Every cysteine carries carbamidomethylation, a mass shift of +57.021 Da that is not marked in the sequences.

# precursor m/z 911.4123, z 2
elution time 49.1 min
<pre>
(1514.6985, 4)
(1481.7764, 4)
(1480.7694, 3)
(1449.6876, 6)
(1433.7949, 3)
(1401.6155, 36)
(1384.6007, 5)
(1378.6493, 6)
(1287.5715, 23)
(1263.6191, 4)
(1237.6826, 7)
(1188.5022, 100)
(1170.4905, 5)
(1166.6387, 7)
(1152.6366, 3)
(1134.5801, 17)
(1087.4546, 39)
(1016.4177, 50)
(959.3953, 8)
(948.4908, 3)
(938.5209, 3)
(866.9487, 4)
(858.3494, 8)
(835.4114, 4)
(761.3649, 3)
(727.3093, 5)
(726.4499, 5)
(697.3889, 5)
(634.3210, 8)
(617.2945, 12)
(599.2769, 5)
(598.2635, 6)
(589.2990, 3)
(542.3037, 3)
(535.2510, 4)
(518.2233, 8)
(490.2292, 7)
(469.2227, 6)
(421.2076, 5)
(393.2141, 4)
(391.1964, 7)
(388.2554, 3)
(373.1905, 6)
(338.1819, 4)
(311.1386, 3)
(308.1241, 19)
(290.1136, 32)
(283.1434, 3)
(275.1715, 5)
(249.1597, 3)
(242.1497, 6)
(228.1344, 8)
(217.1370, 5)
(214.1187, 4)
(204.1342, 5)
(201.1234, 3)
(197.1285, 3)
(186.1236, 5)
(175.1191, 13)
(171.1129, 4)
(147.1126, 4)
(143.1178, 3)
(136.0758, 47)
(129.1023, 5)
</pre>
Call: GSYLNVTAGTMEEMYR (very strong)
Modifications: none
Bond coverage: 13 of 15
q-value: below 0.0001
Observed mass: 1820.810 Da
Annotation:
<pre>
(1514.6985, 4) y13
(1481.7764, 4) ?
(1480.7694, 3) ?
(1449.6876, 6) ?
(1433.7949, 3) ?
(1401.6155, 36) y12
(1384.6007, 5) ?
(1378.6493, 6) ?
(1287.5715, 23) y11
(1263.6191, 4) ?
(1237.6826, 7) ?
(1188.5022, 100) y10
(1170.4905, 5) y10-H2O
(1166.6387, 7) ?
(1152.6366, 3) ?
(1134.5801, 17) ?
(1087.4546, 39) y9
(1016.4177, 50) y8
(959.3953, 8) y7
(948.4908, 3) ?
(938.5209, 3) ?
(866.9487, 4) ?
(858.3494, 8) y6
(835.4114, 4) ?
(761.3649, 3) ?
(727.3093, 5) y5
(726.4499, 5) ?
(697.3889, 5) ?
(634.3210, 8) b6
(617.2945, 12) b6-NH3
(599.2769, 5) ?
(598.2635, 6) y4
(589.2990, 3) ?
(542.3037, 3) ?
(535.2510, 4) b5
(518.2233, 8) b5-NH3
(490.2292, 7) ?
(469.2227, 6) y3
(421.2076, 5) b4
(393.2141, 4) a4
(391.1964, 7) int(YLN)
(388.2554, 3) ?
(373.1905, 6) ?
(338.1819, 4) y2
(311.1386, 3) ?
(308.1241, 19) b3
(290.1136, 32) b3-H2O
(283.1434, 3) ?
(275.1715, 5) ?
(249.1597, 3) ?
(242.1497, 6) ?
(228.1344, 8) int(LN)
(217.1370, 5) ?
(214.1187, 4) int(NV)
(204.1342, 5) ?
(201.1234, 3) int(VT)
(197.1285, 3) ?
(186.1236, 5) int(NV-CO)
(175.1191, 13) y1
(171.1129, 4) ?
(147.1126, 4) ?
(143.1178, 3) ?
(136.0758, 47) Imm-Y
(129.1023, 5) ?
</pre>
Probable second peptide in the scan: RIETPLVELDAPVIAGK/2 at m/z 911.03, with y1 at 147.11 | y2 at 204.13 | y3 at 275.17 | y4 at 388.26 | b10 at 1166.64 | b11 at 1237.68 | b13 at 1433.79

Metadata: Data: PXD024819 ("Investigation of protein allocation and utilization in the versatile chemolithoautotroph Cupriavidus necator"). Species sampled: Cupriavidus necator H16. Experimental condition: strain: H16 (DSM 428); genome: GCA_000009285.2; material: whole cells; setting: chemostat steady state; medium: minimal medium, ammonium limitation (fructose carbon source); dilution rate: 0.20 per hour. The digest was prepared with trypsin. Precursors were fragmented using HCD; instrument: Q Exactive HF.